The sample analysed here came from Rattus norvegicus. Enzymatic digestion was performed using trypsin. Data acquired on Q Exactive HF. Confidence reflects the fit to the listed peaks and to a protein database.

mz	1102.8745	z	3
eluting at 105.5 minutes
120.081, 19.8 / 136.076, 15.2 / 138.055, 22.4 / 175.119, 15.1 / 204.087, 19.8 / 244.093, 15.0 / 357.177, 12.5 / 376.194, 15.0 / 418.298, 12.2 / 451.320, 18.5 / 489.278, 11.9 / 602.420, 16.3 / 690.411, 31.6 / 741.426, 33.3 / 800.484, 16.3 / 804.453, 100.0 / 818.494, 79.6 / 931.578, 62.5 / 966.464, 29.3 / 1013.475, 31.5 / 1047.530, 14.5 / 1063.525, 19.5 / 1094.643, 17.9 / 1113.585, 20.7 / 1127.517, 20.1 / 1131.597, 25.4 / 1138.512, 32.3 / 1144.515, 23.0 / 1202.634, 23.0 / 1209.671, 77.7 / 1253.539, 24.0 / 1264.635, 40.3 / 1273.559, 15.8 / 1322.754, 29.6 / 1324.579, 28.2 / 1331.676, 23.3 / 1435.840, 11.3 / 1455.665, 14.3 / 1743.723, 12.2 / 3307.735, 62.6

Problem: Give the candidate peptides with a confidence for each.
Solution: [TMTpro]-LLASEIYDILQSSNMADGDSFNEINSR (high)

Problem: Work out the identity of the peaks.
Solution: F immonium = 120.081, Y immonium = 136.076, y1+ = 175.119, int NE = 244.093, int NEI = 357.177, y3+ = 376.194, b1+ = 418.298, y4+ = 489.278, b3+ = 602.420, b5-H2O+ = 800.484, b5+ = 818.494, b6+ = 931.578, y8+ = 966.464, b7+ = 1094.643, y10+ = 1138.512, b8+ = 1209.671, y11+ = 1253.539, b9+ = 1322.754, y12+ = 1324.579, b10+ = 1435.840, y16+ = 1743.723

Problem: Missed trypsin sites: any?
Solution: No missed cleavages.

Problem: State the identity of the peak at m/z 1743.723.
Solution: The peak at m/z 1743.723 comes from y16+, that is, the last 16 residues (SSNMADGDSFNEINSR), charge 1+.

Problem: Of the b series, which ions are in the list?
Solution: b1, b3, b5, b6, b7, b8, b9 and b10.